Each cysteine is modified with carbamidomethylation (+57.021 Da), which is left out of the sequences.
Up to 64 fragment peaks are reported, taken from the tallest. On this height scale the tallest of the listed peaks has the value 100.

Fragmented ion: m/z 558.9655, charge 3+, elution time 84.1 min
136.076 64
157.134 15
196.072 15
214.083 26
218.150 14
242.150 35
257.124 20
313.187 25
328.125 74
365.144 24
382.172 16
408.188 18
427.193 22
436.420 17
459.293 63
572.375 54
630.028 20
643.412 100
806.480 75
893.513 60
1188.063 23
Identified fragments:
218.150  y2
459.293  y5
572.375  y6
643.412  y7
806.480  y8
893.513  y9
214.083  b2
328.125  b3
427.193  b4
196.072  b2-18
242.150  internal-AIG
257.124  internal-QQ
313.187  internal-AIGA
136.076  Y immonium
Possible peptides: {"[Formyl]-GQNVQQVSYAIGALAK": 0.85}
Modifications: formylation on the N-terminus
Elemental formula: C73H119N21O24
Calculated mass: 1673.8737 Da
Bonds covered: 9 of 15
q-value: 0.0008
Taxon: Mus musculus
Measured neutral mass: 1673.875 Da

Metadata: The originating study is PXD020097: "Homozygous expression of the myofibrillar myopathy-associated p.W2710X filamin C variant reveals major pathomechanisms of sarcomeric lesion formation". The specimen is from Mus musculus. Recorded for this sample: material: soleus muscle fiber sarcoplasm, laser-microdissected; extract: tryptic digest. Peptides were generated by digestion with trypsin. Acquisition was done on Q Exactive.